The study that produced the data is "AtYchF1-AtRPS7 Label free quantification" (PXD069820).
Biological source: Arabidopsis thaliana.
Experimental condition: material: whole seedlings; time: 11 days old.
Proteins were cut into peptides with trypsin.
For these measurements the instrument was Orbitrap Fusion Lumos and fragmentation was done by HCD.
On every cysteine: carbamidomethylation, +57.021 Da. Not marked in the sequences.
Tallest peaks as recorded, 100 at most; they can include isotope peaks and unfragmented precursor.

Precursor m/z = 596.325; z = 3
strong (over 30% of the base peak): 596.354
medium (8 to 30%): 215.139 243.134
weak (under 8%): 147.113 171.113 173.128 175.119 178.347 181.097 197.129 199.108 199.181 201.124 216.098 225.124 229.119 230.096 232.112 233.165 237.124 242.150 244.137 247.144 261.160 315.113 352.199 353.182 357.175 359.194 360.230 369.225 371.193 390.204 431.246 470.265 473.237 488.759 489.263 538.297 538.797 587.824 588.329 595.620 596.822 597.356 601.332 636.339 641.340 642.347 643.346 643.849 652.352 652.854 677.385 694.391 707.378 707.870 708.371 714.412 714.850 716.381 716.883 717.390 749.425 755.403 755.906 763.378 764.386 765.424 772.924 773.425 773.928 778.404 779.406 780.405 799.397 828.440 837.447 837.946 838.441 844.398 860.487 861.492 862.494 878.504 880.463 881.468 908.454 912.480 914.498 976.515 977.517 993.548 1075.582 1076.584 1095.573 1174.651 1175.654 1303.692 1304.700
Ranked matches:
1. LELQEVVDFLKNPDK (confidence 99%)
Chemical formula: C81H131N19O26; Monoisotopic mass: 1785.9513 Da; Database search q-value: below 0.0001; Measured neutral mass: 1785.953 Da; Order not fixed by the main ion series: P13-D14
Ion assignments: 215.139: a2; 243.134: b2; 261.160: int FL; 772.924: y13++; 707.870: y12-NH3++; 976.515: y8; 773.425: y13++ 13C; 1075.582: y9; 652.352: y11++; 242.150: int LQ; 708.371: y12-NH3++ 13C; 359.194: y3; 371.193: int ELQ; 716.381: y12++; 861.492: y7; 707.378: y12-H2O++; 643.346: y11-H2O++; 837.946: y14++ 13C; 652.854: y11++ 13C; 1076.584: y9 13C; 473.237: y4; 977.517: y8 13C; 1303.692: y11; 233.165: int FL-CO; 601.332: y5; 837.447: y14++; 538.297: y9++; 1174.651: y10; 201.124: int EV-CO; 587.824: y10++; 147.113: y1; 1304.700: y11 13C; 716.883: y12++ 13C; 225.124: b2-H2O; 714.412: y6; 773.928: y13++ 13C2; 244.137: b2 13C; 588.329: y10++ 13C; 237.124: y4++; 538.797: y9++ 13C; 838.441: y14++ 13C2; 431.246: y7++; 229.119: int EV; 470.265: int LQEV; 488.759: y8++; 828.440: y14-H2O++; 353.182: int ELQ-H2O; 1175.654: y10 13C; 643.849: y11-H2O++ 13C; 717.390: y12++ 13C2; 489.263: y8++ 13C; 862.494: y7 13C